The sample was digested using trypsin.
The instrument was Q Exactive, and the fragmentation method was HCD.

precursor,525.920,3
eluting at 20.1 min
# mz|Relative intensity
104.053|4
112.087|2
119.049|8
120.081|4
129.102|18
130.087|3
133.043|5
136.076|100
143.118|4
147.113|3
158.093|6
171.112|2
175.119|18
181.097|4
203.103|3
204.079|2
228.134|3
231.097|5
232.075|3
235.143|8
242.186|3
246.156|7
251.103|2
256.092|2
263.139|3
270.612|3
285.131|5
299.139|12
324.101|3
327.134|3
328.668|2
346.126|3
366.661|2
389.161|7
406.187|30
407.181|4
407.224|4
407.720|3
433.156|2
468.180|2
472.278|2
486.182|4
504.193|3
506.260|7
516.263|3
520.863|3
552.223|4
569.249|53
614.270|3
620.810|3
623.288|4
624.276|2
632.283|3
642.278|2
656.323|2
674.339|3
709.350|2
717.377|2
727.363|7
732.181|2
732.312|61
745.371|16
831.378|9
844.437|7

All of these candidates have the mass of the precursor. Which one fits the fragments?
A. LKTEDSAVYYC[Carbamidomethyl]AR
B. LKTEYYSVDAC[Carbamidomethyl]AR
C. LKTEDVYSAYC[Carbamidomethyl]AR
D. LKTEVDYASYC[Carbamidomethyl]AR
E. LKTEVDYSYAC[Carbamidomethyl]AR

The answer is A.

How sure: 98%
Ion assignments: 175.119 -> y1; 246.156 -> y2; 406.187 -> y3; 569.249 -> y4; 285.131 -> y4(2+); 732.312 -> y5; 366.661 -> y5(2+); 831.378 -> y6; 242.186 -> b2; 472.278 -> b4; 674.339 -> b6; 745.371 -> b7; 844.437 -> b8; 158.093 -> y1-17; 389.161 -> y3-17; 552.223 -> y4-17; 656.323 -> b6-18; 328.668 -> b6-18(2+); 727.363 -> b7-18; 717.377 -> a7; 143.118 -> int AV-28; 171.112 -> int AV; 203.103 -> int TE-28; 204.079 -> int C[Carbamidomethyl]A-28; 231.097 -> int TE; 232.075 -> int C[Carbamidomethyl]A; 235.143 -> int VY-28; 263.139 -> int VY; 299.139 -> int YY-28; 324.101 -> int YC[Carbamidomethyl]; 327.134 -> int YY; 346.126 -> int TED; 433.156 -> int TEDS; 112.087 -> imm R-17; 133.043 -> imm C(cam); 136.076 -> imm Y